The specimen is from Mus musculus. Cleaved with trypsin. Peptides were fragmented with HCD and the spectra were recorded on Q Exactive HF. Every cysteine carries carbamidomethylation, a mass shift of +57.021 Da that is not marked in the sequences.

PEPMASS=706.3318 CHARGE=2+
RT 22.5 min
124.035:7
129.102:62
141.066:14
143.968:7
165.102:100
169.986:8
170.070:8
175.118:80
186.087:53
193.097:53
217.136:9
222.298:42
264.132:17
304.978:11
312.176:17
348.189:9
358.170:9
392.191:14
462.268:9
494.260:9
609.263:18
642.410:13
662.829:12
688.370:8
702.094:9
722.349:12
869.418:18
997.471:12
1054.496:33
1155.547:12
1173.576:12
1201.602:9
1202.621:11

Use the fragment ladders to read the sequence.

With a charge of 2+, the precursor at m/z 706.3318 amounts to 1410.649 Da as a neutral molecule.

Series: y; read from: C-terminus; start: water plus a proton (19.018):
y1 175.118: +156.100 = R
y2 312.176: +137.058 = H
y4 609.263: +297.087 = a gap (could be C(+57.02) + H, in either order)
y5 722.349: +113.086 = L/I
y6 869.418: +147.069 = F
y7 997.471: +128.053 = Q
y8 1054.496: +57.025 = G
y9 1155.547: +101.051 = T
Last y ion to whole peptide (MH+): 256.11 = maybe Q + Q

b series read N-terminus first; origin at a proton (1.007):
b? 186.087: +185.080 = a gap (could be A + N, or G + Q, in either order)
b? 358.170: +172.083 = a gap (could be A + T, in either order)

From b 186.087, y 1155.547 and the neutral mass: 71.03 = A

The steps fix {185.080}ATGQFL{297.087}HR, where a mass stands for residues that they leave open. I and L are not distinguished.

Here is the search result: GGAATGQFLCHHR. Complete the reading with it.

185.080 = GGA (calculated 185.080)
297.087 = C(+57.02)H (calculated 297.090)
The peptide's calculated mass is 1410.658 Da.

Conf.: almost certain
Assigned peaks:
175.12,y1
186.09,b3
312.18,y2
358.17,b5
609.26,y4
722.35,y5
869.42,y6
997.47,y7
1054.50,y8
1155.55,y9